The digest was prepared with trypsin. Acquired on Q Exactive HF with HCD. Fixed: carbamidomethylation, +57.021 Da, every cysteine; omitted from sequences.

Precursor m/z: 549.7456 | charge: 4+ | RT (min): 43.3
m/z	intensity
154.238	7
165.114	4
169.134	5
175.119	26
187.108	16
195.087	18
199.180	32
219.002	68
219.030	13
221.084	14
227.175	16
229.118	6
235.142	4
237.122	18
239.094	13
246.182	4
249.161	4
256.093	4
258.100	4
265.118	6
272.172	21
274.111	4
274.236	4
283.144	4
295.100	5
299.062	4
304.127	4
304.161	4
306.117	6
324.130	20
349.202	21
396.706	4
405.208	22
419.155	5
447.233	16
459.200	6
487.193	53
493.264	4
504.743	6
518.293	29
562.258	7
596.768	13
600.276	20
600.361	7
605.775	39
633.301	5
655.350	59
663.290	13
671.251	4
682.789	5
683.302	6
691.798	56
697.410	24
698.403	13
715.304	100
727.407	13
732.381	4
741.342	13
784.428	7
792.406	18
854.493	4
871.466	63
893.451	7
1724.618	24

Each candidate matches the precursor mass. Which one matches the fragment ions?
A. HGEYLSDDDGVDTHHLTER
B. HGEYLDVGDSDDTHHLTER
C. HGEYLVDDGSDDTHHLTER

B: HGEYLDVGDSDDTHHLTER. Counting the matched b and y ions gives 14 for A, 20 for B and 17 for C.

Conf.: 99%
Fragment ions:
ion	m/z
y1	175.119
b2	195.087
int LD	229.118
y2	304.161
b3-H2O	306.117
b3	324.130
y6^2	396.706
y3	405.208
y7^2	447.233
a4	459.200
b4	487.193
y8^2	504.743
y4	518.293
y9^2	562.258
y10-H2O^2	596.768
b5	600.276
y10^2	605.775
y5	655.350
y11^2	663.290
y12-H2O^2	682.789
y12^2	691.798
b6	715.304
y13^2	741.342
y6	792.406
y7	893.451